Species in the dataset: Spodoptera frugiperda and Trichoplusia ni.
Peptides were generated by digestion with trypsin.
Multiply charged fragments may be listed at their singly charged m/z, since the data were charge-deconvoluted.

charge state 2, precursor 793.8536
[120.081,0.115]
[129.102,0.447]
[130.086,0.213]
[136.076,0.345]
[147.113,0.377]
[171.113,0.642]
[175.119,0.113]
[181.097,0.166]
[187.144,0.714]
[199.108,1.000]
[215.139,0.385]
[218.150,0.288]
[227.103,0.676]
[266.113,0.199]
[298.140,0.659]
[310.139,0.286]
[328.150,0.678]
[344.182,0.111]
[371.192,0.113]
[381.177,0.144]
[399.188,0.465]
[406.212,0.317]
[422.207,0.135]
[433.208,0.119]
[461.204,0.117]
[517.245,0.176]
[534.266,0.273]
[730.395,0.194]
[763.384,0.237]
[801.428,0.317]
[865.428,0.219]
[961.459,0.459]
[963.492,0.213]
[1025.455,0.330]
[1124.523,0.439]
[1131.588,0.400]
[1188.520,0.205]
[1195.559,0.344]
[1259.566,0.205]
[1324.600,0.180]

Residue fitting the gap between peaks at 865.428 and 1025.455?
The gap is 160.027, which matches cysteine (C) with carbamidomethylation, residue mass 160.031.

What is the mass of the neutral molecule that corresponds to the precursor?
In daltons, 1585.693, from (m/z − 1.00728) × 2.

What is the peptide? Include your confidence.
TPEAYC[Carbamidomethyl]AM[Oxidation]IQGMAK - 0.99

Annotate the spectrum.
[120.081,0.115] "?"
[129.102,0.447] "y1-H2O"
[130.086,0.213] "y1-NH3"
[136.076,0.345] "immonium Y"
[147.113,0.377] "y1"
[171.113,0.642] "a2"
[175.119,0.113] "?"
[181.097,0.166] "b2-H2O"
[187.144,0.714] "?"
[199.108,1.000] "b2"
[215.139,0.385] "?"
[218.150,0.288] "y2"
[227.103,0.676] "internal-PE"
[266.113,0.199] "?"
[298.140,0.659] "internal-PEA"
[310.139,0.286] "b3-H2O"
[328.150,0.678] "b3"
[344.182,0.111] "?"
[371.192,0.113] "a4"
[381.177,0.144] "b4-H2O"
[399.188,0.465] "b4"
[406.212,0.317] "y4"
[422.207,0.135] "?"
[433.208,0.119] "?"
[461.204,0.117] "internal-PEAY"
[517.245,0.176] "y5-NH3"
[534.266,0.273] "y5"
[730.395,0.194] "y7-CH4SO"
[763.384,0.237] "?"
[801.428,0.317] "y8-CH4SO"
[865.428,0.219] "y8"
[961.459,0.459] "y9-CH4SO"
[963.492,0.213] "?"
[1025.455,0.330] "y9"
[1124.523,0.439] "y10-CH4SO"
[1131.588,0.400] "?"
[1188.520,0.205] "y10"
[1195.559,0.344] "y11-CH4SO"
[1259.566,0.205] "y11"
[1324.600,0.180] "y12-CH4SO"

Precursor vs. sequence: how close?
The error is -0.8 ppm, given a calculated m/z of 793.8542.

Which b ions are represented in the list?
b2, b3 and b4.

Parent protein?
SFRICE_009976 (SFRICE_009976, A0A2H1V950, Spodoptera frugiperda), residues 237 to 250; it is shared, with other genes numbering 2.

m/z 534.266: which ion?
m/z 534.266 is labelled y5, which refers to the last 5 residues (QGMAK), charge 1+.